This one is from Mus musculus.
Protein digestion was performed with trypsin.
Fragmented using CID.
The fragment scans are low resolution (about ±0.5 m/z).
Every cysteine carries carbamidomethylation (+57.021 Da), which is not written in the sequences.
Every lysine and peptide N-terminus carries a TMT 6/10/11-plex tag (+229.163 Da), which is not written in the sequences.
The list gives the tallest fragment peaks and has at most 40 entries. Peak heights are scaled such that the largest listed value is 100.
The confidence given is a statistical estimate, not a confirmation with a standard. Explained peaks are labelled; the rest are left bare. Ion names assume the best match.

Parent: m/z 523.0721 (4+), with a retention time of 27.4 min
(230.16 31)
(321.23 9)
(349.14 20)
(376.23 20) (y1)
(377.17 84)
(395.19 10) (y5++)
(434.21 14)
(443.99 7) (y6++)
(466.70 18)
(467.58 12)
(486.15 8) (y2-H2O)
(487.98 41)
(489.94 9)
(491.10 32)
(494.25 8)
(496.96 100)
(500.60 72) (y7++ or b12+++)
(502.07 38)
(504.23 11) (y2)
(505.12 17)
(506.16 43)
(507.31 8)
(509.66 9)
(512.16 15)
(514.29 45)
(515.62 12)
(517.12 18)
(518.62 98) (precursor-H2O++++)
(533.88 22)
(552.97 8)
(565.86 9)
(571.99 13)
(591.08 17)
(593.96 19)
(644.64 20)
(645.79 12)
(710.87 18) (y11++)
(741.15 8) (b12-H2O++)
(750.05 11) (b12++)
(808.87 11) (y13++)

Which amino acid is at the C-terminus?
K, lysine.

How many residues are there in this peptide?
15 residues long.

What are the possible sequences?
{"RSPVPARPLPPTSQK": "99%"}

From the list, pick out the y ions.
y1, y2, y5, y6, y11 and y13.